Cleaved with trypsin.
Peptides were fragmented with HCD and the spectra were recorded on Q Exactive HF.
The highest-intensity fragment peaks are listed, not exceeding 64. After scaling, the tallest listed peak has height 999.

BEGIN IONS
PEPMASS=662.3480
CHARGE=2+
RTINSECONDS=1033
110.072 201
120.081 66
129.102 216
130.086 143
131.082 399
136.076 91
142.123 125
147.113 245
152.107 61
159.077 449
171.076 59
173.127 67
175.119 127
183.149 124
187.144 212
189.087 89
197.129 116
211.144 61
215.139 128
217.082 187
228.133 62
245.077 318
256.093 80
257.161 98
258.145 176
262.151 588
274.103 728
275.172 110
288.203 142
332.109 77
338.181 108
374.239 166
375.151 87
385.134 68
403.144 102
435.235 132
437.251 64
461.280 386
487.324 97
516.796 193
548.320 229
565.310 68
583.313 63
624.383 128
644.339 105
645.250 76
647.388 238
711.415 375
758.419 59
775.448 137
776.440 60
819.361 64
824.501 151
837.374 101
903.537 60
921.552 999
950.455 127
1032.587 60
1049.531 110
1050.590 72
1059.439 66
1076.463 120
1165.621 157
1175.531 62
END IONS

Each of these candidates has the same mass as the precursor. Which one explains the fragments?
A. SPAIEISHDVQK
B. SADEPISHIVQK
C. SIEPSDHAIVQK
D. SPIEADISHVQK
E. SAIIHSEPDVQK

Answer: B (SADEPISHIVQK).

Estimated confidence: almost certain
Ion assignments: 110.072: imm H, 129.102: y1-H2O, 130.086: y1-NH3, 131.082: a2, 147.113: y1, 159.077: b2, 183.149: internal PI-CO, 211.144: internal PI, 217.082: internal DE-CO, 228.133: internal VQ, 245.077: internal DE, 256.093: b3-H2O, 257.161: y2-H2O, 258.145: y2-NH3, 274.103: b3, 275.172: y2, 338.181: internal ISH, 374.239: y3, 375.151: a4, 385.134: b4-H2O, 403.144: b4, 435.235: internal PISH, 437.251: internal SHIV, 461.280: y8(2+), 487.324: y4, 516.796: y9-H2O(2+), 548.320: internal PISHI, 583.313: y10(2+), 624.383: y5, 647.388: internal PISHIV, 711.415: y6, 819.361: b8-H2O, 824.501: y7, 837.374: b8, 903.537: y8-H2O, 921.552: y8, 950.455: b9, 1032.587: y9-H2O, 1049.531: b10, 1050.590: y9, 1165.621: y10